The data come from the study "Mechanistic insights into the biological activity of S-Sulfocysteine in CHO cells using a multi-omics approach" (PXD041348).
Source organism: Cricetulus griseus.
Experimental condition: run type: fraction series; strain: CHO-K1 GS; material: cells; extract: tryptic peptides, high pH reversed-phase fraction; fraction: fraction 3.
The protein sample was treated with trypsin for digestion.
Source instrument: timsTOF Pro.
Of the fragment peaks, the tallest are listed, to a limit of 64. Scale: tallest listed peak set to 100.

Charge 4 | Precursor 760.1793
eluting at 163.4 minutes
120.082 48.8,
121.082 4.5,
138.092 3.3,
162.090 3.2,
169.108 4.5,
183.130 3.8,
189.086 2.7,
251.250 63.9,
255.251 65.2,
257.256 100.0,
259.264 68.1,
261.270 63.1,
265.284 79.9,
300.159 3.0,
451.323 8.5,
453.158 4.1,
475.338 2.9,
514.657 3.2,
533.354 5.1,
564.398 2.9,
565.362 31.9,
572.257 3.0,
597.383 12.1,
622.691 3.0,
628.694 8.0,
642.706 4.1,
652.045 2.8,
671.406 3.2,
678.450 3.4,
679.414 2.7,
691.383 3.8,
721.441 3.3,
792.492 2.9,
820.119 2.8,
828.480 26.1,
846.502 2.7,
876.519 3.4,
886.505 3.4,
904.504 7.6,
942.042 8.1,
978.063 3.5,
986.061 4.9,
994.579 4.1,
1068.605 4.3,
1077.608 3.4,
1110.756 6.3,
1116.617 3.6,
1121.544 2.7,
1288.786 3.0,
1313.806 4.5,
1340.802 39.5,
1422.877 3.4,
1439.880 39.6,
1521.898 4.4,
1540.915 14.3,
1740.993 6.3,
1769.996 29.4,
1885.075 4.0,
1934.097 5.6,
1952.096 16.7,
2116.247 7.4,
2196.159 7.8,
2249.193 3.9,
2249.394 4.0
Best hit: [TMTpro]-IK[TMTpro]VDEFVTDNLSFDQINK[TMTpro]
P(correct): 0.99
Modified residues: a TMTpro tag on the N-terminus, a TMTpro tag on K2 and a TMTpro tag on K18
Calculated monoisotopic mass: 3036.6953 Da
Precursor mass error: -2.4 ppm
Order not shown by the fragments: I1-V3, D4-E5, F13-D14
Annotation:
120.082 48.8 (F immonium),
121.082 4.5 (unknown),
138.092 3.3 (unknown),
162.090 3.2 (unknown),
169.108 4.5 (unknown),
183.130 3.8 (unknown),
189.086 2.7 (unknown),
251.250 63.9 (unknown),
255.251 65.2 (unknown),
257.256 100.0 (unknown),
259.264 68.1 (unknown),
261.270 63.1 (unknown),
265.284 79.9 (unknown),
300.159 3.0 (unknown),
451.323 8.5 (y1),
453.158 4.1 (unknown),
475.338 2.9 (b3^2+),
514.657 3.2 (unknown),
533.354 5.1 (unknown),
564.398 2.9 (unknown),
565.362 31.9 (y2),
572.257 3.0 (unknown),
597.383 12.1 (b5^2+),
622.691 3.0 (unknown),
628.694 8.0 (unknown),
642.706 4.1 (unknown),
652.045 2.8 (unknown),
671.406 3.2 (unknown),
678.450 3.4 (y3),
679.414 2.7 (unknown),
691.383 3.8 (unknown),
721.441 3.3 (unknown),
792.492 2.9 (unknown),
820.119 2.8 (unknown),
828.480 26.1 (b9^2+),
846.502 2.7 (unknown),
876.519 3.4 (unknown),
886.505 3.4 (unknown),
904.504 7.6 (y5-NH3),
942.042 8.1 (b11^2+),
978.063 3.5 (unknown),
986.061 4.9 (unknown),
994.579 4.1 (unknown),
1068.605 4.3 (y6),
1077.608 3.4 (unknown),
1110.756 6.3 (unknown),
1116.617 3.6 (b14^2+),
1121.544 2.7 (unknown),
1288.786 3.0 (unknown),
1313.806 4.5 (unknown),
1340.802 39.5 (b6),
1422.877 3.4 (unknown),
1439.880 39.6 (b7),
1521.898 4.4 (unknown),
1540.915 14.3 (b8),
1740.993 6.3 (unknown),
1769.996 29.4 (b10),
1885.075 4.0 (unknown),
1934.097 5.6 (unknown),
1952.096 16.7 (b12-H2O),
2116.247 7.4 (unknown),
2196.159 7.8 (unknown),
2249.193 3.9 (unknown),
2249.394 4.0 (unknown)